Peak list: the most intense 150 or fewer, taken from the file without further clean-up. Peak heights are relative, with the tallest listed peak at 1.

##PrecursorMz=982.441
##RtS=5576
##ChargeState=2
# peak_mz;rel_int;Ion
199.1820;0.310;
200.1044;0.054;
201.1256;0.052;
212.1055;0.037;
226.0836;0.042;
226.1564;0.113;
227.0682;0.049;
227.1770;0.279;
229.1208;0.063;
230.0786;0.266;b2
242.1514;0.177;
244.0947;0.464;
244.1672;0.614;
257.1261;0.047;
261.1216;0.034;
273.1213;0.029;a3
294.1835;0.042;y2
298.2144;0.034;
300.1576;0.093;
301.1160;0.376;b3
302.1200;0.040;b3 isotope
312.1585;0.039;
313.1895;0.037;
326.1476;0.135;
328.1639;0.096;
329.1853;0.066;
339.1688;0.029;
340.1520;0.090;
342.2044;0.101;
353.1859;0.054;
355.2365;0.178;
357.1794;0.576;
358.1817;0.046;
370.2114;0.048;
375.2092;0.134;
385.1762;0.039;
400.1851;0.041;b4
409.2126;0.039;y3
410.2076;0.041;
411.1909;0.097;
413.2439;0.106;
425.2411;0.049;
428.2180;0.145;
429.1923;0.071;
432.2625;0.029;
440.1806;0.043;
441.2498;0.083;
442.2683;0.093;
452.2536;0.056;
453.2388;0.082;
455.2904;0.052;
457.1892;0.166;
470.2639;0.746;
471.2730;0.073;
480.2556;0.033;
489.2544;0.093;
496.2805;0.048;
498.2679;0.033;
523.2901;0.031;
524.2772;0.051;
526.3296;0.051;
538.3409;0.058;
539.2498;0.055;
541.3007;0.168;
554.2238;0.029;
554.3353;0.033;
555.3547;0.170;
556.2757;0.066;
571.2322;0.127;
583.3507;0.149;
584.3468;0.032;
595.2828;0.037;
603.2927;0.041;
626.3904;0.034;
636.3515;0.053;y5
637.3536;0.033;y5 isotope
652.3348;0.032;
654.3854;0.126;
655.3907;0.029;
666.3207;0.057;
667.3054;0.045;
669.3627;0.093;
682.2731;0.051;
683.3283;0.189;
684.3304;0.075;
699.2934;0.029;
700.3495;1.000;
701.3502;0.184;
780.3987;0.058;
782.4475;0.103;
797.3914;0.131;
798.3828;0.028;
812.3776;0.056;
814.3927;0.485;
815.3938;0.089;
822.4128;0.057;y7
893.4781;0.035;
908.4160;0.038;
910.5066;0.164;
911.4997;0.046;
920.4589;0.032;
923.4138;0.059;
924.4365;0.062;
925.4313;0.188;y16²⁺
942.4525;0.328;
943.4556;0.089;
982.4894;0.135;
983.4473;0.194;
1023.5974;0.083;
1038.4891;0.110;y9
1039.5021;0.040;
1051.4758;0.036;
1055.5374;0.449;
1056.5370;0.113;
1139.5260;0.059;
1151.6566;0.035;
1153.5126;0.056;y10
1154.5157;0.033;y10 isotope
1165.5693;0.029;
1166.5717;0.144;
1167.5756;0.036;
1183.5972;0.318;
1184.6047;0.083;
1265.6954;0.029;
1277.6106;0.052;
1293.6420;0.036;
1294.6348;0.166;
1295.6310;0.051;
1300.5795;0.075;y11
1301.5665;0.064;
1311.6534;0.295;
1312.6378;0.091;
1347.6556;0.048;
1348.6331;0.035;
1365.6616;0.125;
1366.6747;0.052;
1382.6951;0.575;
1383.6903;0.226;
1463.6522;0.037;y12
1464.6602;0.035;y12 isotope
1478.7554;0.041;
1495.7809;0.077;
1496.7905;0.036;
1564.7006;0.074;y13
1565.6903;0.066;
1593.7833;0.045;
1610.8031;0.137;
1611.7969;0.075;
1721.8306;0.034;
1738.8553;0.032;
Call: NDAVTYFDSEGENIDFK, probability 90%
Share of listed intensity explained: 9%
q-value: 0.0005
Protein match: Zonadhesin-like (A0A8R2R4Q9)
Protein's organism: Bombyx mori
Neutral mass: 1962.867 Da
Apparently also in the isolation window: ILQDIAQQLQNPNNMPK (2+, m/z 983.02): 227.1770 b2, 244.1672 y2, 355.2365 b3, 375.2092 y3, 470.2639 b4, 489.2544 y4, 583.3507 b5, 654.3854 b6, 700.3495 y6, 782.4475 b7, 814.3927 y7, 910.5066 b8, 942.4525 y8, 1023.5974 b9, 1055.5374 y9, 1151.6566 b10, 1183.5972 y10, 1265.6954 b11, 1311.6534 y11, 1382.6951 y12, 1495.7809 y13, 1610.8031 y14

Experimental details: The sample material stems from Bombyx mori. Sample conditions: material: whole animal; time: egg, freshly laid (white); stage: egg. Proteins were proteolysed with trypsin. Run on Orbitrap Exploris 480, fragmented with HCD.